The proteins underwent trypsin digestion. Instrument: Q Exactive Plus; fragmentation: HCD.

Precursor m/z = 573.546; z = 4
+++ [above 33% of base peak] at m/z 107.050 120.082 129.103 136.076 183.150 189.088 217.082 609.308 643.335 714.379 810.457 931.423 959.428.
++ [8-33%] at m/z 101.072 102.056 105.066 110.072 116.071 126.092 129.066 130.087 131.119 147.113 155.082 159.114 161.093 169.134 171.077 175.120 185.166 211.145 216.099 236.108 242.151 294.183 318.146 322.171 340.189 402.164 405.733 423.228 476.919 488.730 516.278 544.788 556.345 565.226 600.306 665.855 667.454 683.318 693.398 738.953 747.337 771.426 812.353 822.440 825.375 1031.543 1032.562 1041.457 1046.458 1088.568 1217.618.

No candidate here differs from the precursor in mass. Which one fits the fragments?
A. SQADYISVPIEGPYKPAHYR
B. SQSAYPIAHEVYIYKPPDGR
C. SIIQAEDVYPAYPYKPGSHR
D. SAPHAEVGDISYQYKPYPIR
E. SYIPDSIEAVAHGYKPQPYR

A, i.e. SQADYISVPIEGPYKPAHYR.

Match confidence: almost certain
Identified fragments:
714.379: y12^2
643.335: y5
136.076: imm. Y
609.308: y10^2
175.120: y1
544.788: y9^2
216.099: b2
1088.568: y9
665.855: y11^2
110.072: imm. H
565.226: b5
1217.618: y10
340.189: int PIE
600.306: y10-18^2
1031.543: y8
318.146: int GPY
747.337: b7-18
1032.562: y8 M+1
402.164: b4
516.278: y8^2
322.171: y5^2
102.056: imm. E
101.072: imm. Q
771.426: y6